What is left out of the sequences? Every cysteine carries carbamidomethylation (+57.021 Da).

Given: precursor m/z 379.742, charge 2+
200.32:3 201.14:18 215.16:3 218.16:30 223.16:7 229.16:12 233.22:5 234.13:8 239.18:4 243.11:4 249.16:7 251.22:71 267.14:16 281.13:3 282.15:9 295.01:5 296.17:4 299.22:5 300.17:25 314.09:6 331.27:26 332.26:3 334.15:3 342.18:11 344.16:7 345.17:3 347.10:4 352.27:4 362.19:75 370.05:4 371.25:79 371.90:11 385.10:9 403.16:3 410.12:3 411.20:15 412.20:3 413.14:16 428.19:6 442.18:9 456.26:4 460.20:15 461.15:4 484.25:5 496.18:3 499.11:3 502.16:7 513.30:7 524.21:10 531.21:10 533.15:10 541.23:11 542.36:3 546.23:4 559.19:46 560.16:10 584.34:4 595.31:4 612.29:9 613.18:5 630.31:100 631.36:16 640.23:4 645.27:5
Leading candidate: KAVELAK, 99%
Modifications: none; Calculated mass: 757.4698 Da; Bond coverage: 6 of 6; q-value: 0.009; From protein: Carboxypeptidase 1 (ypwA, P50848); Location: 83-89; Species: Bacillus subtilis; Residues the ladder does not order: none
Fragment annotation:
ion	m/z
y6	630.31
y5	559.19
y2	218.16
y3	331.27
y2-NH3	201.14
y6 M+1	631.36
b4-NH3	411.20
y4	460.20
b5	541.23
y5 M+1	560.16
b5-NH3	524.21
y4-H2O	442.18
b3-NH3	282.15
b6	612.29
b4	428.19
b3	299.22
b6-NH3	595.31
y4 M+1	461.15
b3-H2O	281.13
b4-NH3 M+1	412.20
b4-H2O	410.12

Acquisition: The specimen is from Bacillus subtilis subsp. subtilis NCIB 3610 = ATCC 6051 = DSM 10. Time-resolved study of metabolic remodeling during pellicle biofilm development in Bacillus subtilis, combining metabolomics, transcriptomics and proteomics. Biofilm cells were sampled at time points from 8 to 32 hours of growth; these runs are proteomic analyses of late biofilm time points. Sample details: strain: NCIB 3610; material: pellicle biofilm cells; time: 28 h. The digestion used trypsin. Fragmentation mode: HCD. The fragment scans are low resolution (about ±0.5 m/z).